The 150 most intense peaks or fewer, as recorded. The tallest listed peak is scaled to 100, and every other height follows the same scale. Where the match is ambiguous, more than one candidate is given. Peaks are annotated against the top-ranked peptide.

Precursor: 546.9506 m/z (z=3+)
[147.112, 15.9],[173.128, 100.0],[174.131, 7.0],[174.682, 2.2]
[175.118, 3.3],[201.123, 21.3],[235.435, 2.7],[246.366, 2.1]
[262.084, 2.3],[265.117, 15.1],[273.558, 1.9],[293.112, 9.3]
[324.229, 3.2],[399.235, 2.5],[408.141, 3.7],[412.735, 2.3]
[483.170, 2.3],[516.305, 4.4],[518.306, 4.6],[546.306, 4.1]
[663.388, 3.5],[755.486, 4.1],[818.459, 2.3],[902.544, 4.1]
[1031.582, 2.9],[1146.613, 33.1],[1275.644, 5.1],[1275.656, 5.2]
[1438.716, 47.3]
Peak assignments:
| m/z | ion |
|---|---|
| 147.11 | y1 |
| 902.54 | y7 |
| 1031.58 | y8 |
| 1146.61 | y9 |
| 1275.66 | y10 |
| 1438.72 | y11 |
| 201.12 | b2 |
| 173.13 | a2 |
| 265.12 | internal-YE-CO |
| 293.11 | internal-YE |
| 324.23 | internal-PLL |
| 408.14 | internal-YED |
| 174.13 | a2+i |
First choice: TVYEDEFERPLLK
Confidence in the match: confident, 99%
Mods: none
Calculated monoisotopic mass: 1637.8301 Da
Backbone bonds with an ion: 6 of 12
Measured neutral mass: 1637.830 Da

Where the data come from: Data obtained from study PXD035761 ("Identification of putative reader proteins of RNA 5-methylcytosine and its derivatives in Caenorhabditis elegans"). Organism of origin: Caenorhabditis elegans. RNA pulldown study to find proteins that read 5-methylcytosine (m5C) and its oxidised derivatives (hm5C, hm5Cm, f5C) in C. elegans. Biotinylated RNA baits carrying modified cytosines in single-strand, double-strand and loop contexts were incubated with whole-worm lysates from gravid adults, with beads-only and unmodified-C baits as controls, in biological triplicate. Recorded for this sample: material: whole worm lysate, RNA bait pulldown; time: gravid adult; medium: NGM plates with E. coli HB101. Protease: trypsin. Source instrument: Q Exactive. Note that fragments of known charge are reported as if singly charged.